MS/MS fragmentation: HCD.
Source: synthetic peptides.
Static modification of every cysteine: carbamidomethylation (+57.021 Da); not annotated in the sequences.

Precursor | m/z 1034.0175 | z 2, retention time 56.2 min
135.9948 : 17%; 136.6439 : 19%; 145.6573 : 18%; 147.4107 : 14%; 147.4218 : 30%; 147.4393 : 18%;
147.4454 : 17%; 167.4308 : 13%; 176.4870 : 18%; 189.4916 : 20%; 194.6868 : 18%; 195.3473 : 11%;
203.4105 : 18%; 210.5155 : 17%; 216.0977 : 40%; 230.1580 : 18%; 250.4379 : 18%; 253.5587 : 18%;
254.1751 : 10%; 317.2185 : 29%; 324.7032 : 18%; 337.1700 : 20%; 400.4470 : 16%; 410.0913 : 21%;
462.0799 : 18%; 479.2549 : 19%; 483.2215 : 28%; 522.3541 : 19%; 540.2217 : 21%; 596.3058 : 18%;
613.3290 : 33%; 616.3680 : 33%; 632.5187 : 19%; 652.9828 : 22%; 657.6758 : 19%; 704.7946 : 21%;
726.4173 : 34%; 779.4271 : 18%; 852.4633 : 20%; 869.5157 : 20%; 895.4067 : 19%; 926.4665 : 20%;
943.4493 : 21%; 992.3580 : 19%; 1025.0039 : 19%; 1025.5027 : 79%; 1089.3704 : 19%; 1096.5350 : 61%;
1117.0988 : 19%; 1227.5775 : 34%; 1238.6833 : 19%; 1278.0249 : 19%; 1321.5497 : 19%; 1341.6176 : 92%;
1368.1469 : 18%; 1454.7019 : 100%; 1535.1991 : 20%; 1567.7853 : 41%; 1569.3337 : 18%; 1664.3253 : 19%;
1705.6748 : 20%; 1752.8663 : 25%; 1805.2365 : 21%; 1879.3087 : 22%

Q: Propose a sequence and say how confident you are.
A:
1. TNVGQILNMADMYGLEGLK | 0.99

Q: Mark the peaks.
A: y3 = 317.2185, y6 = 616.3680, y7 = 779.4271, y9 = 1025.5027, y10 = 1096.5350, y11 = 1227.5775, y12 = 1341.6176, y13 = 1454.7019, y14 = 1567.7853, y16 = 1752.8663, y17++ = 926.4665, b2 = 216.0977, b6 = 613.3290, b7 = 726.4173, b5-NH3 = 483.2215, b6-NH3 = 596.3058, precursor-H2O++ = 1025.0039

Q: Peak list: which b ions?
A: b2, b6 and b7.

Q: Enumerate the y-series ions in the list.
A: y3, y6, y7, y9, y10, y11, y12, y13, y14, y16 and y17.

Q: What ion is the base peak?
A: The peak at m/z 1454.7019 is the ion y13, which here means the last 13 residues (LNMADMYGLEGLK), charge 1+.

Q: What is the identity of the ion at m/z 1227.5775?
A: The signal at m/z 1227.5775 is annotated y11: the last 11 residues (MADMYGLEGLK), charge 1+.